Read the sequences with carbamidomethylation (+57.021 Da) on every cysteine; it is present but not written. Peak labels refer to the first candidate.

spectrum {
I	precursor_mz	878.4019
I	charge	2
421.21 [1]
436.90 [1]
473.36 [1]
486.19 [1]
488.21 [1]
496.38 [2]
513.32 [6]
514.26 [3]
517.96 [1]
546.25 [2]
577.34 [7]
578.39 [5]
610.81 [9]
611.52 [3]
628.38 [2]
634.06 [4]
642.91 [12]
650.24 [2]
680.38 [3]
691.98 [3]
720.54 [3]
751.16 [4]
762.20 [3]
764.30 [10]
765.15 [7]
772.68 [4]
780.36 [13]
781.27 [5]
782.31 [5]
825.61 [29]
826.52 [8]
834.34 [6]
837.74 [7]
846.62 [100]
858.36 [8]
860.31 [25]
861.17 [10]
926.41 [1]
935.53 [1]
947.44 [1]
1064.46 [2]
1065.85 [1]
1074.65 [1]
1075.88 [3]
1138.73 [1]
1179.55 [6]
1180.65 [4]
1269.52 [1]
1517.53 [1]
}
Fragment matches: 577.34 [y4]; 642.91 [y10++]; 772.68 [y13++ +SGD]; 1064.46 [b10]; 1179.55 [b11 +D]; 1180.65 [b11 13C]
Proposed peptides: {"VLSGDEGYNEDM(+15.99)VRR": "90%"}
Modifications: oxidation on M12
Monoisotopic mass: 1754.7894 Da
Bond coverage: 4 of 14
Measured neutral mass: 1754.789 Da
Order taken from the database: V1-L2, S3-D5, E6-E10, M12-R15

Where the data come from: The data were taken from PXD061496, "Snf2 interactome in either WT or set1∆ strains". The sample was prepared from Saccharomyces cerevisiae. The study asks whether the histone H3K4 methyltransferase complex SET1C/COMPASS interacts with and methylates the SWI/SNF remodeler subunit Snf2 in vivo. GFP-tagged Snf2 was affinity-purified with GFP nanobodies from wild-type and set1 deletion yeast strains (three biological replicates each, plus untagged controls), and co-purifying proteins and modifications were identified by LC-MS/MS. Sample conditions: material: Snf2-GFP affinity purification; extract: GFP nanobody pull-down, in-gel trypsin digest. Digestion was done with trypsin. These spectra were measured on Orbitrap Fusion. Low-resolution MS/MS; allow 0.5 m/z on fragment masses.